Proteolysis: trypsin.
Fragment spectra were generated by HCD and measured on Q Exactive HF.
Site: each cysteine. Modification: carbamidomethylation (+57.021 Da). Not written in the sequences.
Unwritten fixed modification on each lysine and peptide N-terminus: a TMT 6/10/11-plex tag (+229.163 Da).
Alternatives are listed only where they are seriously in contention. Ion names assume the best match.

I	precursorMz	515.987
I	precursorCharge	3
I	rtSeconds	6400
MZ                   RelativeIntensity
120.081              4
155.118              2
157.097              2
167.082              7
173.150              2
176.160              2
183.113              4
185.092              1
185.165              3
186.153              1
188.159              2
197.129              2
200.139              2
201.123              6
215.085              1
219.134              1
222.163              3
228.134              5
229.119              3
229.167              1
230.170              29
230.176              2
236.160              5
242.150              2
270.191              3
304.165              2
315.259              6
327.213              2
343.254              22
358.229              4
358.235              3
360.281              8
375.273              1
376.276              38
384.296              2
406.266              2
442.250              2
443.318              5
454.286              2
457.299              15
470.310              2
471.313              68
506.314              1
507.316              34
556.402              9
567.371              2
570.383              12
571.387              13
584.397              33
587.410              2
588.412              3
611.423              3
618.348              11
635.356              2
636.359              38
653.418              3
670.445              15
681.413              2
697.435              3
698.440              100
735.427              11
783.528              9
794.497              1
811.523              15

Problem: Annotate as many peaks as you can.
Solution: y1 +K (376.276), y2 +M (507.316), y3 +E (636.359), y4 +V (735.427), b1 +L (343.254), b2 +Q (471.313), b3 +L (584.397), b4 +N (698.440), b5 +I (811.523), y3-H2O (618.348), b2-NH3 (454.286), b3-NH3 (567.371), b4-NH3 (681.413), b5-NH3 (794.497), a1 (315.259), a2 (443.318), a3 (556.402), a4 (670.445), a5 (783.528), int LN-CO (200.139), int VE-CO (201.123), int LN (228.134), int VE (229.119), int QL (242.150), intact tag (230.170)

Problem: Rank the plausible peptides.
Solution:
1) LQLNIVEMK, firm